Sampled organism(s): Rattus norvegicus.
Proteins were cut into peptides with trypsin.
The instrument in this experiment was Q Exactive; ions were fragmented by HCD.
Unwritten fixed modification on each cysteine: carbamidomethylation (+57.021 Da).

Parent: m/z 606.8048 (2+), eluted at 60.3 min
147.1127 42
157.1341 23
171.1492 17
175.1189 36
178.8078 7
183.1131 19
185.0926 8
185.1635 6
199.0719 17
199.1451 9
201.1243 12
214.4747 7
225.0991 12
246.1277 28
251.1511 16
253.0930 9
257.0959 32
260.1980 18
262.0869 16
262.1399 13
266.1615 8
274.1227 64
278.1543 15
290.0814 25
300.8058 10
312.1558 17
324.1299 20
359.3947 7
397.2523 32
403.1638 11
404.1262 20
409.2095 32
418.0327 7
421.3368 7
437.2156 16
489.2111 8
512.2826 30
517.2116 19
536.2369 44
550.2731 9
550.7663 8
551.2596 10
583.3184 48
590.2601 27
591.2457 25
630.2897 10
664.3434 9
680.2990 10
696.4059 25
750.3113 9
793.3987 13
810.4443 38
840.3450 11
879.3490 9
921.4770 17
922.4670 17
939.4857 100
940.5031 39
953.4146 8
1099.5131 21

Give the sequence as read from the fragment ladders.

Precursor m/z = 606.8048, charge = 2+, neutral mass = 1211.595 Da.

y series read C-terminus first; origin at water plus a proton (19.018):
y1 147.1127: +128.0949 = K
y2 260.1980: +113.0853 = L/I
y3 397.2523: +137.0543 = H
y4 512.2826: +115.0303 = maybe D
y5 583.3184: +71.0358 = A
y6 696.4059: +113.0875 = L/I
y7 810.4443: +114.0384 = N
y8 939.4857: +129.0414 = E
y9 1099.5131: +160.0274 = C(+57.02)
Mass difference, last y ion to MH+: 113.09 = L/I

From the N-terminus, the b series, with one proton (1.007) as its origin:
b2 274.1227: +273.1154 = perhaps C(+57.02) + L/I, or S + W (order unknown)
b3 403.1638: +129.0411 = E
b4 517.2116: +114.0478 = N
b5 630.2897: +113.0781 = L/I
b ion 953.4146: +323.1249 = perhaps H + W (order unknown)
Beyond the last b ion, up to the whole peptide (MH+, less water): 241.18 = perhaps K + L/I (order unknown)

Together the steps give LCENLA[115.0303 Da]HLK, with each open stretch written as its mass. Read L as L or I.

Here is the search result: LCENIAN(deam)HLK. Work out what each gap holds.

Gap 115.0303 -> N(deam) (115.027)
Its calculated mass is 1211.597 Da, and the precursor gives 1211.595.

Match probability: 99%
Annotated peaks: 147.1127 = y1, 260.1980 = y2, 397.2523 = y3, 512.2826 = y4, 583.3184 = y5, 696.4059 = y6, 810.4443 = y7, 939.4857 = y8, 1099.5131 = y9, 550.2731 = y9^2, 274.1227 = b2, 403.1638 = b3, 517.2116 = b4, 630.2897 = b5, 953.4146 = b8, 921.4770 = y8-H2O, 922.4670 = y8-NH3, 246.1277 = a2, 489.2111 = a4, 225.0991 = int N(deam)H-CO, 251.1511 = int HL, 253.0930 = int N(deam)H, 262.0869 = int CE-CO, 290.0814 = int CE, 324.1299 = int AN(deam)H, 404.1262 = int CEN, 437.2156 = int IAN(deam)H